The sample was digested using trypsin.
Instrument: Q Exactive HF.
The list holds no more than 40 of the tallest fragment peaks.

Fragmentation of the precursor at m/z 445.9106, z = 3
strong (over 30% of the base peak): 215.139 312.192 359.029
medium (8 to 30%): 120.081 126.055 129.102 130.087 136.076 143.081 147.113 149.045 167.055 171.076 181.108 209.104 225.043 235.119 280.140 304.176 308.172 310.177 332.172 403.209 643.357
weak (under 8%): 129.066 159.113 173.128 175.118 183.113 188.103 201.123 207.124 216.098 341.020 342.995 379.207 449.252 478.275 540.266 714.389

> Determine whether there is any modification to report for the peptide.
Modifications to report: none.

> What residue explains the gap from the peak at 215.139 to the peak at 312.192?
A gap of 97.053 fits proline (P), residue mass 97.053.

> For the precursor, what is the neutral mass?
Mass (neutral) 1334.710 Da, computed as (m/z − 1.00728) × 3.

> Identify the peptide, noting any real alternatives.
NTVVAHAPPHPPV (confidence 99%)

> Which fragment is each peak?
188.103: a2+
215.139: y2+
216.098: b2+
280.140: internal AHA
308.172: internal VAH
312.192: y3+
332.172: internal PPH
379.207: internal VAHA
403.209: internal HAPP
449.252: y4+
643.357: y6+
714.389: y7+